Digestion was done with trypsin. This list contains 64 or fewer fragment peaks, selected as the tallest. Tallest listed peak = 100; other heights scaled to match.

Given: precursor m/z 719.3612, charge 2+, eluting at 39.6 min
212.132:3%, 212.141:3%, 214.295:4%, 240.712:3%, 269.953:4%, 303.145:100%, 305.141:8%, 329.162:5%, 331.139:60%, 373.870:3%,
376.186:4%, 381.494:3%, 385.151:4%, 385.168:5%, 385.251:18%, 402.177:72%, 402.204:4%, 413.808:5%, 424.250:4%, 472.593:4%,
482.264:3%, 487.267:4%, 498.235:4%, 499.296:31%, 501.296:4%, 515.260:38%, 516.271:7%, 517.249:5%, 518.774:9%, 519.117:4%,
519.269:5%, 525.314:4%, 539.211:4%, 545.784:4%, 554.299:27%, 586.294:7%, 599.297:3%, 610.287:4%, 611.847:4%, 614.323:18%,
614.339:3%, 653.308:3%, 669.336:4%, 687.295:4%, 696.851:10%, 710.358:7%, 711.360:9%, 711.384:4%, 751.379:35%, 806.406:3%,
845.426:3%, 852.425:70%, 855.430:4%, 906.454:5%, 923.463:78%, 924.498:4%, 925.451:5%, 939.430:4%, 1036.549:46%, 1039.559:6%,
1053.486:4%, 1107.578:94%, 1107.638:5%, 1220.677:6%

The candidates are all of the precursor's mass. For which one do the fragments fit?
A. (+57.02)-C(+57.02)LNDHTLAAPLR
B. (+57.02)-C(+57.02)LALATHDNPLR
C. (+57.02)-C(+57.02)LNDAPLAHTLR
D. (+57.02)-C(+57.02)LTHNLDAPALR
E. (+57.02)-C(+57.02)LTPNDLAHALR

Candidate B, (+57.02)-C(+57.02)LALATHDNPLR. Matched b and y ions: 6 for A, 17 for B, 4 for C, 4 for D and 4 for E.

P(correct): 0.85
Ions assigned:
a2 303.15
b2 331.14
y3 385.25
b3 402.18
y4-NH3 482.26
a4 487.27
y4 499.30
b4 515.26
y9^2+ 518.77
y10-NH3^2+ 545.78
y10^2+ 554.30
b5 586.29
y5 614.32
b6-H2O 669.34
precursor-H2O^2+ 710.36
y6 751.38
y7 852.43
y8 923.46
b8 939.43
y9 1036.55
b9 1053.49
y10 1107.58
y11 1220.68